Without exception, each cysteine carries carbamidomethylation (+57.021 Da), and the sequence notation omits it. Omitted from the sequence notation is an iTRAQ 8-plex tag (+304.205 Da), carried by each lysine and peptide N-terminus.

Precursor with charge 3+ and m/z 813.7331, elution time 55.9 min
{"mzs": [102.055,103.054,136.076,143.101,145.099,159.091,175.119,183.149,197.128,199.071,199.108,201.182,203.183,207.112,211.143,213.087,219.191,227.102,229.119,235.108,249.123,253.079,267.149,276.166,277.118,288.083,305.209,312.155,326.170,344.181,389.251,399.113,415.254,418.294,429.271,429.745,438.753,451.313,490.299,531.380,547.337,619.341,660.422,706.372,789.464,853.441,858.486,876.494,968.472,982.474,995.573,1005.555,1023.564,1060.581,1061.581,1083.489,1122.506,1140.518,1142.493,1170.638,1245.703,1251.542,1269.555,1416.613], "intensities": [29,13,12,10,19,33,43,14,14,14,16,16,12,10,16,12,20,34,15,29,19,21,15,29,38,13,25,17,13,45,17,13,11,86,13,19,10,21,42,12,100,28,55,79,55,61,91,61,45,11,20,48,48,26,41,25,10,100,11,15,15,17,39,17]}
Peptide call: IEIESFFEGDDFSETLTR
Estimated probability: 99%
Close rivals: none found
Modified residues: only the fixed ones
Calculated monoisotopic mass: 2438.1796 Da
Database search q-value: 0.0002
Neutral mass: 2438.177 Da
Order taken from the database: none
Peak identities: 547.34 b2 | 1140.52 y10 | 858.49 b5-H2O | 418.29 b1 | 706.37 y6 | 876.49 b5 | 853.44 y7 | 789.46 b4 | 660.42 b3 | 1005.56 b6-H2O | 1023.56 b6 | 344.18 internal ETL | 968.47 y8 | 175.12 y1 | 490.30 y4 | 1269.56 y11 | 277.12 internal FE | 102.06 Imm-E | 235.11 internal SF | 276.17 y2 | 619.34 y5 | 1083.49 y9 | 995.57 a6 | 249.12 internal FE-CO | 389.25 y3 | 1416.61 y12 | 1251.54 y11-H2O | 1170.64 b7 | 326.17 internal ETL-H2O | 288.08 internal GDD | 207.11 internal SF-CO | 1122.51 y10-H2O

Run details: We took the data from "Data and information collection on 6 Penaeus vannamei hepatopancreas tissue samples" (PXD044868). The sample under study is from Penaeus vannamei. The digestion used trypsin. MS used: Q Exactive HF.